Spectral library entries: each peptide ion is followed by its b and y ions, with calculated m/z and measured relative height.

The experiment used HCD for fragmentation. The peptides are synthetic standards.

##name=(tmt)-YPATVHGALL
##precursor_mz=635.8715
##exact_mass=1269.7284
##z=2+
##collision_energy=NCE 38
| peak_mz | Intensity | Ion |
| :--- | :--- | :--- |
| 245.186 | 30 | y2 |
| 393.234 | 170 | b1 |
| 449.753 | 430 | b6++ |
| 478.264 | 999 | b7++ |
| 510.303 | 70 | y5 |
| 513.782 | 410 | b8++ |
| 561.323 | 60 | b3 |
| 570.324 | 40 | b9++ |
| 662.371 | 350 | b4 |
| 761.440 | 509 | b5 |
| 878.509 | 10 | y9 |
| 898.498 | 20 | b6 |

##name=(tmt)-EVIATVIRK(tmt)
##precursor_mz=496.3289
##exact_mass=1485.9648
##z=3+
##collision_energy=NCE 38
| peak_mz | Intensity | Ion |
| :--- | :--- | :--- |
| 266.692 | 50 | y2++ |
| 323.234 | 70 | y3++ |
| 359.213 | 460 | b1 |
| 372.768 | 70 | y4++ |
| 376.276 | 829 | y1 |
| 423.292 | 30 | y5++ |
| 458.281 | 629 | b2 |
| 458.811 | 100 | y6++ |
| 515.353 | 999 | y7++ |
| 532.377 | 30 | y2 |
| 556.355 | 200 | b8++ |
| 564.887 | 639 | y8++ |
| 571.365 | 579 | b3 |
| 642.402 | 749 | b4 |
| 743.450 | 589 | b5 |
| 842.518 | 190 | b6 |
| 845.577 | 60 | y5 |
| 916.614 | 140 | y6 |
| 955.603 | 40 | b7 |
| 1029.698 | 70 | y7 |
| 1128.767 | 30 | y8 |

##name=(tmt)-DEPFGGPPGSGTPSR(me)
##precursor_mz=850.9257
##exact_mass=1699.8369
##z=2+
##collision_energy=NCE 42
| peak_mz | Intensity | Ion |
| :--- | :--- | :--- |
| 189.135 | 280 | y1 |
| 345.197 | 999 | b1 |
| 373.219 | 140 | y3 |
| 386.701 | 20 | y8++ |
| 474.240 | 619 | b2 |
| 531.289 | 40 | y5 |
| 571.292 | 140 | b3 |
| 618.321 | 30 | y6 |
| 675.342 | 40 | y7 |
| 718.361 | 100 | b4 |
| 772.395 | 80 | y8 |
| 775.382 | 140 | b5 |
| 832.404 | 320 | b6 |
| 869.448 | 80 | y9 |
| 926.469 | 60 | y10 |
| 929.457 | 20 | b7 |
| 983.490 | 70 | y11 |
| 1083.531 | 10 | b9 |
| 1130.559 | 30 | y12 |
| 1170.563 | 10 | b10 |
| 1227.612 | 130 | y13 |
| 1356.654 | 40 | y14 |

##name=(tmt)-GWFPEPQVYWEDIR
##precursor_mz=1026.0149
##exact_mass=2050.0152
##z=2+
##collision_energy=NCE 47
| peak_mz | Intensity | Ion |
| :--- | :--- | :--- |
| 175.119 | 569 | y1 |
| 287.192 | 929 | b1 |
| 288.203 | 999 | y2 |
| 403.230 | 30 | y3 |
| 473.271 | 400 | b2 |
| 532.273 | 20 | y4 |
| 620.339 | 210 | b3 |
| 717.392 | 10 | b4 |
| 718.352 | 10 | y5 |
| 846.435 | 90 | b5 |
| 881.415 | 10 | y6 |
| 1071.546 | 10 | b7 |
| 1205.595 | 20 | y9 |

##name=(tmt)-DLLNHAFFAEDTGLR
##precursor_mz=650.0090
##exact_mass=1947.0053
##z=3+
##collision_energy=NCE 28
| peak_mz | Intensity | Ion |
| :--- | :--- | :--- |
| 175.119 | 20 | y1 |
| 345.197 | 10 | b1 |
| 411.737 | 849 | b5++ |
| 446.272 | 190 | y4 |
| 447.256 | 999 | b6++ |
| 458.281 | 20 | b2 |
| 520.790 | 360 | b7++ |
| 561.299 | 50 | y5 |
| 571.365 | 50 | b3 |
| 594.324 | 140 | b8++ |
| 629.843 | 70 | b9++ |
| 632.309 | 70 | y11++ |
| 685.408 | 350 | b4 |
| 690.342 | 90 | y6 |
| 694.364 | 30 | b10++ |
| 751.878 | 80 | b11++ |
| 761.379 | 180 | y7 |
| 822.467 | 30 | b5 |
| 830.912 | 10 | b13++ |
| 893.504 | 10 | b6 |
| 908.447 | 240 | y8 |
| 1055.516 | 360 | y9 |
| 1126.553 | 110 | y10 |

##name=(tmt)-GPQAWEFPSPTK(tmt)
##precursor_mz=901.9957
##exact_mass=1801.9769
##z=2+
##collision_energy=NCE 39
| peak_mz | Intensity | Ion |
| :--- | :--- | :--- |
| 287.192 | 609 | b1 |
| 376.276 | 749 | y1 |
| 384.244 | 80 | b2 |
| 477.323 | 90 | y2 |
| 512.303 | 619 | b3 |
| 574.376 | 999 | y3 |
| 583.340 | 749 | b4 |
| 661.408 | 200 | y4 |
| 758.461 | 959 | y5 |
| 769.419 | 340 | b5 |
| 898.462 | 729 | b6 |
| 905.529 | 330 | y6 |
| 1034.572 | 100 | y7 |
| 1045.530 | 320 | b7 |
| 1142.583 | 20 | b8 |
| 1220.651 | 60 | y8 |
| 1229.615 | 50 | b9 |
| 1291.688 | 20 | y9 |

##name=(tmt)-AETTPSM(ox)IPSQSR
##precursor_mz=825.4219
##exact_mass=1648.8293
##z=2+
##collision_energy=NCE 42
| peak_mz | Intensity | Ion |
| :--- | :--- | :--- |
| 175.119 | 500 | y1 |
| 262.151 | 130 | y2 |
| 301.207 | 669 | b1 |
| 390.210 | 160 | y3 |
| 430.250 | 919 | b2 |
| 461.227 | 80 | y8++ |
| 477.242 | 60 | y4 |
| 531.298 | 639 | b3 |
| 574.294 | 679 | y5 |
| 632.345 | 999 | b4 |
| 687.378 | 250 | y6 |
| 729.398 | 10 | b5 |
| 963.465 | 110 | b7 |
| 1018.499 | 30 | y9 |
| 1076.550 | 20 | b8 |
| 1349.637 | 10 | y12 |
| 1388.693 | 10 | b11 |

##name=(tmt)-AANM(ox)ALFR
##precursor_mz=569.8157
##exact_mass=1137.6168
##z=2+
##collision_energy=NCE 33
| peak_mz | Intensity | Ion |
| :--- | :--- | :--- |
| 175.119 | 999 | y1 |
| 301.207 | 300 | b1 |
| 322.187 | 75 | y2 |
| 372.244 | 125 | b2 |
| 435.271 | 50 | y3 |
| 486.287 | 200 | b3 |
| 633.323 | 125 | b4 |
| 704.360 | 250 | b5 |
| 767.387 | 25 | y6 |
| 817.444 | 225 | b6 |
| 838.424 | 75 | y7 |
| 964.512 | 75 | b7 |

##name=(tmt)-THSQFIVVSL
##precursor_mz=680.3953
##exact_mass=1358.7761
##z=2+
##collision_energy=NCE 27
| peak_mz | Intensity | Ion |
| :--- | :--- | :--- |
| 219.134 | 90 | y2 |
| 318.202 | 40 | y3 |
| 415.722 | 410 | b5++ |
| 417.271 | 20 | y4 |
| 468.277 | 10 | b2 |
| 472.264 | 869 | b6++ |
| 521.798 | 999 | b7++ |
| 571.332 | 210 | b8++ |
| 614.848 | 80 | b9++ |
| 683.367 | 30 | b4 |
| 830.436 | 40 | b5 |
| 943.520 | 70 | b6 |
| 1042.588 | 70 | b7 |
| 1141.657 | 20 | b8 |

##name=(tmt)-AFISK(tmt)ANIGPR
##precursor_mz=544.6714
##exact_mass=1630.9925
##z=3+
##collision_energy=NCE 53
| peak_mz | Intensity | Ion |
| :--- | :--- | :--- |
| 175.119 | 470 | y1 |
| 272.172 | 210 | y2 |
| 301.207 | 999 | b1 |
| 329.193 | 250 | y3 |
| 442.277 | 180 | y4 |
| 448.276 | 939 | b2 |
| 503.328 | 310 | b5++ |
| 538.847 | 100 | b6++ |
| 556.320 | 80 | y5 |
| 561.360 | 300 | b3 |
| 595.869 | 130 | b7++ |
| 627.357 | 140 | y6 |
| 648.392 | 190 | b4 |

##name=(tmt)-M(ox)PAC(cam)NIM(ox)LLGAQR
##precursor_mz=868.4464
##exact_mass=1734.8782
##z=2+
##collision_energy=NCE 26
| peak_mz | Intensity | Ion |
| :--- | :--- | :--- |
| 175.119 | 30 | y1 |
| 377.206 | 130 | b1 |
| 431.236 | 20 | y4 |
| 680.347 | 20 | y12++ |
| 804.440 | 999 | y7 |
| 1359.687 | 120 | y12 |

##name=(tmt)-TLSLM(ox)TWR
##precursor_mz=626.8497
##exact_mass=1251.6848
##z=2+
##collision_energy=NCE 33
| peak_mz | Intensity | Ion |
| :--- | :--- | :--- |
| 175.119 | 999 | y1 |
| 331.218 | 490 | b1 |
| 361.198 | 280 | y2 |
| 444.302 | 250 | b2 |
| 462.246 | 140 | y3 |
| 531.334 | 340 | b3 |
| 644.418 | 519 | b4 |
| 722.365 | 40 | y5 |
| 791.453 | 240 | b5 |
| 809.397 | 90 | y6 |
| 892.501 | 250 | b6 |
| 922.482 | 90 | y7 |
| 1078.580 | 60 | b7 |